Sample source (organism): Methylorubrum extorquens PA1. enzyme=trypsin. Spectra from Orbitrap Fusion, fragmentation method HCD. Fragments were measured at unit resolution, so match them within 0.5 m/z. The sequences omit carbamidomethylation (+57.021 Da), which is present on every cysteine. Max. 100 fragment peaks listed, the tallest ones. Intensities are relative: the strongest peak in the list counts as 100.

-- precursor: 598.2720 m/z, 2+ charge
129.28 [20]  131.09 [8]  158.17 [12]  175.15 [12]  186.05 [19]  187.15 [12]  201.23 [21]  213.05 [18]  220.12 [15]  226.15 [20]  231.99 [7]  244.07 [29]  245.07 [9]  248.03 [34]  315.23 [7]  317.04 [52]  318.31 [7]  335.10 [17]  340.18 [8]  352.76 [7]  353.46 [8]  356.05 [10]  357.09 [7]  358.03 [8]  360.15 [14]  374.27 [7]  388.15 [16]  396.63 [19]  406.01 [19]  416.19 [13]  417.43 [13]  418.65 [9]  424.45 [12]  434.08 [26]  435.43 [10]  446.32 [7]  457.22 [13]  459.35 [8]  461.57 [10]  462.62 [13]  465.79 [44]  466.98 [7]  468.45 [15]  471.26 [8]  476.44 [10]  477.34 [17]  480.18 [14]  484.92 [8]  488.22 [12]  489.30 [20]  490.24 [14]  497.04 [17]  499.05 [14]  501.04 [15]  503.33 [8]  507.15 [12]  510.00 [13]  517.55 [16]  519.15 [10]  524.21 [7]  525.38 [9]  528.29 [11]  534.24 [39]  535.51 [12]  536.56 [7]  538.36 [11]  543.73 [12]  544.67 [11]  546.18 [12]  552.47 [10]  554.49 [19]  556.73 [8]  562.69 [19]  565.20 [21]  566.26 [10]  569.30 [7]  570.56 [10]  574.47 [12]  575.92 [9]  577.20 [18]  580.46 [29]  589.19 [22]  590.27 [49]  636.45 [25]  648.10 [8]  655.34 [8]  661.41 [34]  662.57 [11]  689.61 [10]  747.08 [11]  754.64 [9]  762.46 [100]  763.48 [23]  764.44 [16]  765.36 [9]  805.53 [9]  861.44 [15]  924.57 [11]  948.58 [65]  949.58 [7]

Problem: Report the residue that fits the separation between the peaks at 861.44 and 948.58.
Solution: The step is 87.14; serine (S) has residue mass 87.03 and matches it.

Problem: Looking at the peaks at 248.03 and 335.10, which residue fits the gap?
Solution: Observed 87.07, residue mass 87.03, matched to serine (S).

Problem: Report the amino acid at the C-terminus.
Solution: It is arginine (R).

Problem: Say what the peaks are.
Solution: 158.17 y1-NH3 | 175.15 y1 | 220.12 a2 | 248.03 b2 | 317.04 b3-H2O | 335.10 b3 | 374.27 y3 | 416.19 b4-H2O | 434.08 b4 | 465.79 y9-H2O++ | 489.30 y4 | 590.27 y5 | 661.41 y6 | 662.57 y6 13C | 762.46 y7 | 763.48 y7 13C | 861.44 y8 | 948.58 y9 | 949.58 y9 13C

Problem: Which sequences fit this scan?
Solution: SCSVTATDAQR, probability 99%

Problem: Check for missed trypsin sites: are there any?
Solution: No missed cleavages.